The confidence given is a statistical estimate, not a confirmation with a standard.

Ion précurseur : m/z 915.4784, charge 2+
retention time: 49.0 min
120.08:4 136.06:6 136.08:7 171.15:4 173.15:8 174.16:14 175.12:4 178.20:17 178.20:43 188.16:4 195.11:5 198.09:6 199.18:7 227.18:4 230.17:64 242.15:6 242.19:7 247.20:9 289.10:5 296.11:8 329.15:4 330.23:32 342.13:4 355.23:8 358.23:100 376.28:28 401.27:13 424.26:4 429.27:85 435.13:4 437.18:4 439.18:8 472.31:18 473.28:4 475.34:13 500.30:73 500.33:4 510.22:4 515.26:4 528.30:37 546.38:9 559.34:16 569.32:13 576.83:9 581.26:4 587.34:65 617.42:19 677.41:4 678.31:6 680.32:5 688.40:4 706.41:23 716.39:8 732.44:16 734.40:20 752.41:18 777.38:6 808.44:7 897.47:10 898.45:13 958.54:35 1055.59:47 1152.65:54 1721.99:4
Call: LLQC(cam)YPPPEDAAVK(tmt)
Probability correct: 0.90
Molecular formula: C80[13C]4H133N18[15N]O24S
Calculated mass: 1828.9596 Da
Precursor error: -9.5 ppm
Share of listed intensity explained: 35%
Protein match: AP-2 complex subunit alpha-1 (Ap2a1, P17426)
Protein's organism: Mus musculus
Order taken from the database: P8-E9
What each peak is:
Imm-Y	136.08
a2	199.18
b2	227.18
cleaved tag	230.17
internal AAV	242.15
internal PED	342.13
b3	355.23
y1	376.28
internal PPED	439.18
y2	475.34
internal PPEDA	510.22
b4	515.26
y8++	528.30
y3	546.38
y9++	576.83
internal PPEDAA	581.26
y4	617.42
y5	732.44
y7	958.54
y8	1055.59
y9	1152.65

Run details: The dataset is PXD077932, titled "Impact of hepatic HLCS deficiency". Species: Mus musculus. Experimental condition: run type: fraction series; material: liver; genotype: Hlcs floxed; time: 24 h fasted; tmt mix: eGFP-injected control and iCre-injected Hlcs liver knockout; fraction: 17. The sample was digested using trypsin. The spectra come from Orbitrap Fusion Lumos, and fragmentation was by HCD.